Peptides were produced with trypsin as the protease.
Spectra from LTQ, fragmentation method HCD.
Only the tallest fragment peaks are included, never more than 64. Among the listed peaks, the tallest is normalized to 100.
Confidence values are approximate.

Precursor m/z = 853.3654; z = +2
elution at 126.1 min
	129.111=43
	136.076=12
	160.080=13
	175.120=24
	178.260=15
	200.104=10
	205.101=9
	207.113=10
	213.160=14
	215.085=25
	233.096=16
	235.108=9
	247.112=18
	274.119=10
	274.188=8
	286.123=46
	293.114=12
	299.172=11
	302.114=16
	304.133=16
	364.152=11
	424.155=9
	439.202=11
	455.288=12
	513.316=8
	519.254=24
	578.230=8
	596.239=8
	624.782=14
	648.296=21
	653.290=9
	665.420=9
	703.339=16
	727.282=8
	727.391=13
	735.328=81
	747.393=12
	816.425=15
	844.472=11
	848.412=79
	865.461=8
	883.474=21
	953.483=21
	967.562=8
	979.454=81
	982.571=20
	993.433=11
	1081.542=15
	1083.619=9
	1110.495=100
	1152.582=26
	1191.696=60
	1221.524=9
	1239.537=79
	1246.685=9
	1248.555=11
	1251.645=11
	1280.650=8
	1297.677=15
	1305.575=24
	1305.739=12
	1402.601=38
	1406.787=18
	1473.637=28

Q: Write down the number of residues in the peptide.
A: The peptide is 14 residues long.

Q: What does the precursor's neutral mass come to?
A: 1704.716 Da, i.e. (m/z − 1.00728) × 2.

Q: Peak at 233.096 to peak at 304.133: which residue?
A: The residue matching the gap of 71.037 is alanine (A), residue mass 71.037.

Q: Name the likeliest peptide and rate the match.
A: MTAYEMMLSESQER (high, 99%)

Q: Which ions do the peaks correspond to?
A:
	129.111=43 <?>
	136.076=12 <immonium Y>
	160.080=13 <?>
	175.120=24 <y1>
	178.260=15 <?>
	200.104=10 <?>
	205.101=9 <a2>
	207.113=10 <AY-CO internal>
	213.160=14 <?>
	215.085=25 <b2-H2O>
	233.096=16 <b2>
	235.108=9 <AY internal>
	247.112=18 <?>
	274.119=10 <?>
	274.188=8 <?>
	286.123=46 <b3-H2O>
	293.114=12 <YE internal>
	299.172=11 <?>
	302.114=16 <?>
	304.133=16 <b3>
	364.152=11 <AYE internal>
	424.155=9 <YEM internal>
	439.202=11 <?>
	455.288=12 <?>
	513.316=8 <?>
	519.254=24 <y4>
	578.230=8 <b5-H2O>
	596.239=8 <b5>
	624.782=14 <?>
	648.296=21 <y5>
	653.290=9 <?>
	665.420=9 <?>
	703.339=16 <?>
	727.282=8 <b6>
	727.391=13 <?>
	735.328=81 <y6>
	747.393=12 <?>
	816.425=15 <?>
	844.472=11 <?>
	848.412=79 <y7>
	865.461=8 <?>
	883.474=21 <?>
	953.483=21 <?>
	967.562=8 <?>
	979.454=81 <y8>
	982.571=20 <?>
	993.433=11 <?>
	1081.542=15 <?>
	1083.619=9 <?>
	1110.495=100 <y9>
	1152.582=26 <?>
	1191.696=60 <?>
	1221.524=9 <y10-H2O>
	1239.537=79 <y10>
	1246.685=9 <?>
	1248.555=11 <?>
	1251.645=11 <?>
	1280.650=8 <?>
	1297.677=15 <?>
	1305.575=24 <?>
	1305.739=12 <?>
	1402.601=38 <y11>
	1406.787=18 <?>
	1473.637=28 <y12>

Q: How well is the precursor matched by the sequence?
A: Calculation gives m/z 853.3651, hence an error of +0.3 ppm.

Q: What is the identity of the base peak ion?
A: Ion y9 is the peak at m/z 1110.495: the last 9 residues (MMLSESQER), charge 1+.